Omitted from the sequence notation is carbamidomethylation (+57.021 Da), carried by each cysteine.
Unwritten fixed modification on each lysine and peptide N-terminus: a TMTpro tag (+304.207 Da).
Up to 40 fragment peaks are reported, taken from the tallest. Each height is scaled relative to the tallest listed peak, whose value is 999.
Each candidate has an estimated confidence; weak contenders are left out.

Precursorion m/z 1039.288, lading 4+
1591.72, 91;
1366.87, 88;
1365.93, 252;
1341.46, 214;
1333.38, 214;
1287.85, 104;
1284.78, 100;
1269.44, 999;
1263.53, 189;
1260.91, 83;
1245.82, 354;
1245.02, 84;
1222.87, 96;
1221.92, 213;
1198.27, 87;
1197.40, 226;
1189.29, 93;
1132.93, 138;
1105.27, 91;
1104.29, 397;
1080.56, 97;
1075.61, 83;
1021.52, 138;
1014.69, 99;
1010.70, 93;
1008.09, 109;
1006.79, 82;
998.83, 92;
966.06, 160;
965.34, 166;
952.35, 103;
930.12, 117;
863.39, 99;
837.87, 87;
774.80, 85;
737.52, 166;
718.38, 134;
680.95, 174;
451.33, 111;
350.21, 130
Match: LPEEWSQWLGGSSWPGYVRPLPPAAIESPAVAAPAY, 60%
Measured neutral mass: 4153.123 Da
Peak labels:
- y(3) +PAY, 350.21
- y(22)++, 1104.29
- y(23)++ +W, 1197.40
- y(27)++, 1341.46
- b(8)++, 680.95
- b(9)++ +L, 737.52
- b(19)++, 1260.91
- b(21)++ +PL, 1365.93

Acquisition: The specimen is from Homo sapiens. Proteins were proteolysed with trypsin. How were the spectra acquired? On Orbitrap Eclipse, using CID. MS2 resolution: low (0.5 m/z tolerance).